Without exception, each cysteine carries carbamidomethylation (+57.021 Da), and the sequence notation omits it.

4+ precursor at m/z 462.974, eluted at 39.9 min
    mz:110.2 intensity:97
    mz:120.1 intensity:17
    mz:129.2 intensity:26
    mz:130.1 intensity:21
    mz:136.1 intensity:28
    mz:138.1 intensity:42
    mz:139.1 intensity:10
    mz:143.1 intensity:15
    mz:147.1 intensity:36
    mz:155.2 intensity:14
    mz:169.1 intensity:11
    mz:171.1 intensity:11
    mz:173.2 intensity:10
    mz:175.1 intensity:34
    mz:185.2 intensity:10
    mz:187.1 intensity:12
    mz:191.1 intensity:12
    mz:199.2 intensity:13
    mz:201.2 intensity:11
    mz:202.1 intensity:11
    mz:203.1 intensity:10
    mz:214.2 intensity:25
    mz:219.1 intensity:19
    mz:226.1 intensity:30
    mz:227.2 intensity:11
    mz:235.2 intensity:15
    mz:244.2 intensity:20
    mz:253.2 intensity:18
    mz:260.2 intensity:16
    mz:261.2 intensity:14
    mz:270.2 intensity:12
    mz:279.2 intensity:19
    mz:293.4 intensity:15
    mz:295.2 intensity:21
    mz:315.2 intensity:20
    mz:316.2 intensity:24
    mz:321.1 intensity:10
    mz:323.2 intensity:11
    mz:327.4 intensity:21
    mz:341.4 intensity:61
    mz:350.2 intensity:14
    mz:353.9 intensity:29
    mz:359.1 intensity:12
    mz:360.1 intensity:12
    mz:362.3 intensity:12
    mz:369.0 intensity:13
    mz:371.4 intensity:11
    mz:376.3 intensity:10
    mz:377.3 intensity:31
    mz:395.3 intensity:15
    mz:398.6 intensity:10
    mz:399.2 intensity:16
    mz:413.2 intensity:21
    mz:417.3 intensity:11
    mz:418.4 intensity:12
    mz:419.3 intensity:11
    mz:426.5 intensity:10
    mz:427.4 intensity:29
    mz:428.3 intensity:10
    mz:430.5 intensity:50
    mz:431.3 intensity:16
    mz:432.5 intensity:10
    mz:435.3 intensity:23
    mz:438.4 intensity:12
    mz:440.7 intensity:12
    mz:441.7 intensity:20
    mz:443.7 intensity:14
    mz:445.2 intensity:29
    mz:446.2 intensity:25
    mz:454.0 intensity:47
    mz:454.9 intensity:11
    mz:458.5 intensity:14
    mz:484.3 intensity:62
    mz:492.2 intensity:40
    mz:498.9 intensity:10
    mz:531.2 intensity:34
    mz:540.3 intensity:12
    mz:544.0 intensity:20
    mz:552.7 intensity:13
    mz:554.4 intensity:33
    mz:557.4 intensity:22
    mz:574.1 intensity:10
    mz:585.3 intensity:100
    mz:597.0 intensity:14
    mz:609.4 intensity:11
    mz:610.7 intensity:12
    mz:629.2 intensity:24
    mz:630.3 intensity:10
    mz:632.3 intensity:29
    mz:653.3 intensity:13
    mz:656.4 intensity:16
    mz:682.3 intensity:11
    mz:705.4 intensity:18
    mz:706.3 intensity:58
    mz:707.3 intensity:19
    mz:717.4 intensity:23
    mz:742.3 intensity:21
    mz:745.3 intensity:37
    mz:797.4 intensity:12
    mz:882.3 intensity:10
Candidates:
* RVCDTIHPQIHDSDR, confident, 99%
Mods: only the fixed ones | Calculated mass: 1847.8697 Da | Cleavages seen: 10 of 14 | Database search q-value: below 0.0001 | Measured neutral mass: 1847.867 Da
Ion assignments: {"175.1": "y1 +R", "377.3": "y3 +SD", "492.2": "y4 +D", "629.2": "y5 +H", "742.3": "y6 +I", "484.3": "y8²⁺ +PQ", "552.7": "y9²⁺ +H", "609.4": "y10²⁺ +I", "797.4": "y13²⁺ +CDT", "531.2": "b4", "632.3": "b5 +T", "745.3": "b6 +I", "882.3": "b7 +H", "554.4": "b9²⁺ +PQ", "717.4": "y12²⁺ or a6", "110.2": "immonium H", "630.3": "y5+i"}

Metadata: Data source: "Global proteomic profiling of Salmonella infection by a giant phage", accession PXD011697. Organism: Salmonella phage SPN3US. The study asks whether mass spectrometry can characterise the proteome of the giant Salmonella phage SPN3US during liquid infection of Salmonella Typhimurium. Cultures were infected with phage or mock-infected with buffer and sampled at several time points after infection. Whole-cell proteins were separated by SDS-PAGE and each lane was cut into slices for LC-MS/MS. The sample: material: cells; medium: M9CA medium with glucose. The peptides come from proteins digested with trypsin. Spectra from Orbitrap Fusion Lumos. MS2 resolution: low (0.5 m/z tolerance).